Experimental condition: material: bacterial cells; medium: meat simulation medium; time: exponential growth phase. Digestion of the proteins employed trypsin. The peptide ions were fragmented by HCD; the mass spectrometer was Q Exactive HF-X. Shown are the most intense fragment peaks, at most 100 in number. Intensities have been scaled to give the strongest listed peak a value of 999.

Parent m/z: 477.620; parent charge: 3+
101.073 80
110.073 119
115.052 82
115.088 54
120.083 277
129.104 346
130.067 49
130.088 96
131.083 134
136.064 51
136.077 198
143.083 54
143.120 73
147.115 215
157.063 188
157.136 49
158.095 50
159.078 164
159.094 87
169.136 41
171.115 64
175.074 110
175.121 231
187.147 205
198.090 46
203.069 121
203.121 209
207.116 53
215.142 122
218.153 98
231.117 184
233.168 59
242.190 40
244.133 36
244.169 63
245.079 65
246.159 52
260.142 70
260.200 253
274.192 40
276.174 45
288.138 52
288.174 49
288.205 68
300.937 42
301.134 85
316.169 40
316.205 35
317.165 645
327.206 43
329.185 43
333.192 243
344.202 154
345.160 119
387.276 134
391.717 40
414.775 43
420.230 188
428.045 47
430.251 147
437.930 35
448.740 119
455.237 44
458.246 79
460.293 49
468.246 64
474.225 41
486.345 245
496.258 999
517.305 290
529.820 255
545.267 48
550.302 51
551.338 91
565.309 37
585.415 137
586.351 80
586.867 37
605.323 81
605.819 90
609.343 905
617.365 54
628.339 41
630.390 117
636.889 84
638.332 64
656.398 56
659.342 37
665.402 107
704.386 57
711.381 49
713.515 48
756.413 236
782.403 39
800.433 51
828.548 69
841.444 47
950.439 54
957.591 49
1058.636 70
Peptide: TGTITEDKVVLVR
Reliability: 99%
Modifications: none
Elemental formula: C62H111N17O21
Monoisotopic mass: 1429.8140 Da
Protein match: Magnesium-transporting ATPase, P-type 1 (mgtA, A0AAW9K3E9)
Location: 349-361
Measured neutral mass: 1429.838 Da
Residues the ladder does not order: T3-I4
Matched peaks:
m/z 175.121: y1
m/z 274.192: y2
m/z 387.276: y3
m/z 486.345: y4
m/z 585.415: y5
m/z 713.515: y6
m/z 828.548: y7
m/z 414.775: y7²⁺
m/z 957.591: y8
m/z 1058.636: y9
m/z 529.820: y9²⁺
m/z 636.889: y11²⁺
m/z 665.402: y12²⁺
m/z 159.078: b2
m/z 158.095: y1-NH3
m/z 656.398: y12-H2O²⁺
m/z 131.083: a2